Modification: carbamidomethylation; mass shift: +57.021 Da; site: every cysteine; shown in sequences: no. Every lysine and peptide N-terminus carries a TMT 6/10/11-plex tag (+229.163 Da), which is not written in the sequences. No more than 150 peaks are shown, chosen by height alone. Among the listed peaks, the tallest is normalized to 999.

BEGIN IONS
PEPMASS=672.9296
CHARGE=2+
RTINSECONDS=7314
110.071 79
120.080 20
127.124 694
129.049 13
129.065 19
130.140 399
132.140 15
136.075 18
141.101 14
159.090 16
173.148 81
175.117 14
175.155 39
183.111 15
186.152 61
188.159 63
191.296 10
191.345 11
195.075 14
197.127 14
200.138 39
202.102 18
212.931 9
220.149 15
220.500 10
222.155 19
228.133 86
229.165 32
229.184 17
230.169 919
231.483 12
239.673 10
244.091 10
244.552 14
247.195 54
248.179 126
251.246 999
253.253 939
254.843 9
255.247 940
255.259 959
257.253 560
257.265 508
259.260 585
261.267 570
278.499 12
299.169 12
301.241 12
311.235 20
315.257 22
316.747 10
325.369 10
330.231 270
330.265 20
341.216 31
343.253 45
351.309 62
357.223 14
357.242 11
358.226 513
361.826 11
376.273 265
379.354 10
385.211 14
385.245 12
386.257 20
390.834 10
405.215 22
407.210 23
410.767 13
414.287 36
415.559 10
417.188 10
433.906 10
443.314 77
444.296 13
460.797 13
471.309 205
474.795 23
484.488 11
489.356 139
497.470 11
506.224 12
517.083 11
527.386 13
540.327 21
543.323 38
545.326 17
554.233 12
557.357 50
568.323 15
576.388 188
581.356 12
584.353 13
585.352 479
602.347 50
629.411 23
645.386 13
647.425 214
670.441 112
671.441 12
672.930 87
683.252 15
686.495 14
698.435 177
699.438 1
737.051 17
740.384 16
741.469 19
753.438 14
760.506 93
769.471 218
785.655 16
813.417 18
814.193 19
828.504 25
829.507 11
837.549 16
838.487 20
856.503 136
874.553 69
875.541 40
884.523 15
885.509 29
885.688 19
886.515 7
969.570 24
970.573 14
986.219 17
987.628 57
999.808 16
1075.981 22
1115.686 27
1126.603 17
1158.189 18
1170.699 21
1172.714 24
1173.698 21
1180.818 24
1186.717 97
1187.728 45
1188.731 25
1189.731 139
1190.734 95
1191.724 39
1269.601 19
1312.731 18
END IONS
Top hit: QLNLASLK (prob. 0.99)
Chemical formula: C55[13C]8H111N13[15N]2O16
Calculated mass: 1343.8542 Da
Mass error: -7.1 ppm
Source protein: Retinol dehydrogenase 12 (MGAL_10B002175, A0A8B6HF02)
Species: Mytilus galloprovincialis
Neutral mass: 1343.845 Da
Interpreted peaks: 127.124 [reporter ion] | 130.140 [reporter ion] | 230.169 [whole tag] | 299.169 [internal NLA] | 330.231 [a1] | 341.216 [internal LNL] | 358.226 [b1] | 376.273 [y1] | 385.245 [internal LASL] | 443.314 [a2] | 471.309 [b2] | 489.356 [y2] | 557.357 [a3] | 568.323 [b3-NH3] | 576.388 [y3] | 585.352 [b3] | 629.411 [y4-H2O] | 647.425 [y4] | 670.441 [a4] | 671.441 [a4 13C] | 672.930 [parent++] | 698.435 [b4] | 699.438 [b4 13C] | 760.506 [y5] | 769.471 [b5] | 828.504 [a6] | 829.507 [a6 13C] | 838.487 [b6-H2O] | 856.503 [b6] | 874.553 [y6] | 987.628 [y7]

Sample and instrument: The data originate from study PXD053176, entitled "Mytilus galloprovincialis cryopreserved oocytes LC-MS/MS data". Sample from Mytilus galloprovincialis. The sample: material: oocytes; multiplexed conditions: seawater control, DMSO 1.5 M, ethylene glycol 1.5 M, each cryoprotectant with flash freezing or monitored slow freezing; fraction: 7. Proteins were proteolysed with trypsin. Data acquired on LTQ Orbitrap Elite.